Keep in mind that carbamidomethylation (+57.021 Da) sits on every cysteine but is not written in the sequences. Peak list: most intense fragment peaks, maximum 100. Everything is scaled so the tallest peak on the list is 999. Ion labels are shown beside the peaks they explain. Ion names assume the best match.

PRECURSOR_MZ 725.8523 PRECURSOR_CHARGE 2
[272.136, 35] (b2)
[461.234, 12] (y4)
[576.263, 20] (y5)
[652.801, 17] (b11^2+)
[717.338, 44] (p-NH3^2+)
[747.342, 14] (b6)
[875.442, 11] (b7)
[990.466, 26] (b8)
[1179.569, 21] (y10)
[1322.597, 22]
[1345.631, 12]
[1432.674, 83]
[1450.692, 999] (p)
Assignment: RN(+0.98)AEQFKDQADK
Reliability: probable, 90%
PTMs: deamidation on N2
Elemental formula: C60H95N19O23
Monoisotopic mass: 1449.6848 Da
Matched intensity: 91%
Bond coverage: 5 of 11
Taxon: Mus musculus
Order taken from the database: R1-N2, A3-F6, Q9-D11

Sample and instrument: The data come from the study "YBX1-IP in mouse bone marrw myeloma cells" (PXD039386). The sample was sourced from Mus musculus. Recorded for this sample: material: bone marrow myeloma cells; treatment: immunoprecipitation with anti-YBX1 antibody; extract: YBX1 immunoprecipitate, in-gel trypsin digest. The protease here was trypsin. For these measurements the instrument was Q Exactive HF and fragmentation was done by CID.